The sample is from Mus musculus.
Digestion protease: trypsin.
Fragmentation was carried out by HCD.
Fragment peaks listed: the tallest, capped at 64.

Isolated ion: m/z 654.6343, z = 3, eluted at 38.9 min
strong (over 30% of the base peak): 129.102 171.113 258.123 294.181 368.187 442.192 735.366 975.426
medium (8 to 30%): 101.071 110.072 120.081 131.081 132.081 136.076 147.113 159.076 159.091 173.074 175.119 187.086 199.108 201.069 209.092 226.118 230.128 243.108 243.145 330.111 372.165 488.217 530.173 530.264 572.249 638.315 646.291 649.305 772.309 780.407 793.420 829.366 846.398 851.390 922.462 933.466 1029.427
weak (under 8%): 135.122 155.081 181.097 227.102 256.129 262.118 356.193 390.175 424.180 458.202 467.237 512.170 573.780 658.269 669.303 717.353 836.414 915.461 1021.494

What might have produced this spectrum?
AWNKPCEPCPTPGTADFK
Confidence: almost certain, 99%

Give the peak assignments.
735.366 y7; 294.181 y2; 258.123 b2; 129.102 y1-H2O; 442.192 internal PGTAD; 368.187 y7^2; 230.128 a2; 120.081 imm. F; 933.466 y9; 829.366 b7; 1029.427 b9; 330.111 internal PCE; 638.315 y6; 147.113 y1; 372.165 b3; 159.091 imm. W; 530.173 internal PCEPC; 836.414 y8; 467.237 y9^2; 717.353 y7-H2O; 256.129 internal TPG; 458.202 internal KPCE; 915.461 y9-H2O